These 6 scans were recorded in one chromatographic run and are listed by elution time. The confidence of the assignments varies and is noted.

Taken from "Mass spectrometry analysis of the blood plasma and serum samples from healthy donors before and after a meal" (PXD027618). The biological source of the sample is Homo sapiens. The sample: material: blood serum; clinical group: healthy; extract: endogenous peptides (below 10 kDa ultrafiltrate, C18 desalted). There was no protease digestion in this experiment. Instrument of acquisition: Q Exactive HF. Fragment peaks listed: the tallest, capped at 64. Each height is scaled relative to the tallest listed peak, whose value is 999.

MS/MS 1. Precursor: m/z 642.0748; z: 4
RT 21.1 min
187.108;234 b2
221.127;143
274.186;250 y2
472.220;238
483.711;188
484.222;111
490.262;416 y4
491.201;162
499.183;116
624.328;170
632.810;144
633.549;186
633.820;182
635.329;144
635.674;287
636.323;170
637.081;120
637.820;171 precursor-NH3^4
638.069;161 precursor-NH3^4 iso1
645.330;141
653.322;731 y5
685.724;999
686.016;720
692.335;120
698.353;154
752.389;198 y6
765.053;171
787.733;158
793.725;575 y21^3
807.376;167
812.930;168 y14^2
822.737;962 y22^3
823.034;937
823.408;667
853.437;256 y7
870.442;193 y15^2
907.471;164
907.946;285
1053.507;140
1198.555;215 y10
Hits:
- VSSAESHKDLGKKDTETVYSEVR	high, 90%
Error: -0.7 ppm
Share of listed intensity explained: 39%
Backbone bonds with an ion: 10 of 22
Taxon: Homo sapiens

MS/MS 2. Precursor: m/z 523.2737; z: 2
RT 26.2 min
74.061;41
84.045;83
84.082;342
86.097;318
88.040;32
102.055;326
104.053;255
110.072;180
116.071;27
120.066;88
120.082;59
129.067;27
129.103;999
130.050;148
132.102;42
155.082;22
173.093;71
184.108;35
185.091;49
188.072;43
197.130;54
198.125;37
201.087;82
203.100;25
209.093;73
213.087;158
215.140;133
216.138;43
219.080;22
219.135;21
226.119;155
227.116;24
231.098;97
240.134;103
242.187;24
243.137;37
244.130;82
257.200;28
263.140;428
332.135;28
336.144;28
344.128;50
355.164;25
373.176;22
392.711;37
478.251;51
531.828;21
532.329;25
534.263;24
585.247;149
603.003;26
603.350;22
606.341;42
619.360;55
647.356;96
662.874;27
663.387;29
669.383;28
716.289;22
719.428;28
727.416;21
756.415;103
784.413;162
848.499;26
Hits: unassigned

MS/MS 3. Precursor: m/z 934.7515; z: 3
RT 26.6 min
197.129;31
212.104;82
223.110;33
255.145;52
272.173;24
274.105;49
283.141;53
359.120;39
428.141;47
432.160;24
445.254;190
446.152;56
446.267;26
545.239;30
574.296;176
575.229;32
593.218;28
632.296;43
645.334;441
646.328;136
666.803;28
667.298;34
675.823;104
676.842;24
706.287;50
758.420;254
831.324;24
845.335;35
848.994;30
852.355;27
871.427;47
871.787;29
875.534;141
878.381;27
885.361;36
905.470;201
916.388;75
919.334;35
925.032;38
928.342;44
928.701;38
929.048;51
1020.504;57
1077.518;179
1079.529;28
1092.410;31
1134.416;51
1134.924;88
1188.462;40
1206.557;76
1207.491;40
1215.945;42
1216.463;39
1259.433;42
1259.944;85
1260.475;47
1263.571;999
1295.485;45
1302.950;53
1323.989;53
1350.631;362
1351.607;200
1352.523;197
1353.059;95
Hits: unknown

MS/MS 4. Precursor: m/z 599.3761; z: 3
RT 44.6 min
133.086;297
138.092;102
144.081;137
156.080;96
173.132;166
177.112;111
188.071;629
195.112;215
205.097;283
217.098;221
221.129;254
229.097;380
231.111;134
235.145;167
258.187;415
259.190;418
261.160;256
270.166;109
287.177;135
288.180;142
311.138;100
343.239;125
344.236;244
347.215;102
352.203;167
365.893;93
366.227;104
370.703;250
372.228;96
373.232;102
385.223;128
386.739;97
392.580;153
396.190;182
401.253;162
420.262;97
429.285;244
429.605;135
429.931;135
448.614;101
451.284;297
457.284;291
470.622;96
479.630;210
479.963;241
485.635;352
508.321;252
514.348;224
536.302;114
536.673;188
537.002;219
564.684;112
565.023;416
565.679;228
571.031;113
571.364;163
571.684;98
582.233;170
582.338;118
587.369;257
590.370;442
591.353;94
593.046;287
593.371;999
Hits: not identified

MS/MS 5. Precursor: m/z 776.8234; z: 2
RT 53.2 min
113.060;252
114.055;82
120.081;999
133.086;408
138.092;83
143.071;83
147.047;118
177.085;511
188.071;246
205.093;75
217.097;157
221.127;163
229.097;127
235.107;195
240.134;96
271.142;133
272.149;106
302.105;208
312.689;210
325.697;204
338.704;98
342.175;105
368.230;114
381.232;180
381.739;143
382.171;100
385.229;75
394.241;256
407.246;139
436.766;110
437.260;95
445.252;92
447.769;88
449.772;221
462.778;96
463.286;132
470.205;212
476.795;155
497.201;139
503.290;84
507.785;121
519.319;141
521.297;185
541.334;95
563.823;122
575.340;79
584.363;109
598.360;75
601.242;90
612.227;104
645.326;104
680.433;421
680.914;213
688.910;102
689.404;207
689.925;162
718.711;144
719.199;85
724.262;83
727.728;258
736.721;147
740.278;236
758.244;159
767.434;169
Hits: no confident match

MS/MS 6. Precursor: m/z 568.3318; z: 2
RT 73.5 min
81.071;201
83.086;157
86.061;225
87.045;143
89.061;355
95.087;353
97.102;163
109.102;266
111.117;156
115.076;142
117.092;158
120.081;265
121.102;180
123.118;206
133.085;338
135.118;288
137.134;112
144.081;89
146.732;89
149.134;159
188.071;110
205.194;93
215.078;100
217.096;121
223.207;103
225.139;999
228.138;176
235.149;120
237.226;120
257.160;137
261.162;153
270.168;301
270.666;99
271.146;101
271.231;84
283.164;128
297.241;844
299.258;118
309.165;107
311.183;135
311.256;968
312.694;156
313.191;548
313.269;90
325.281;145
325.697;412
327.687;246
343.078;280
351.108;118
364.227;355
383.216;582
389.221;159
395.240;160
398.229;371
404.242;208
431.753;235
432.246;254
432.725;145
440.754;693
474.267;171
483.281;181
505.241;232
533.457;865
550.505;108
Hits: no peptide assigned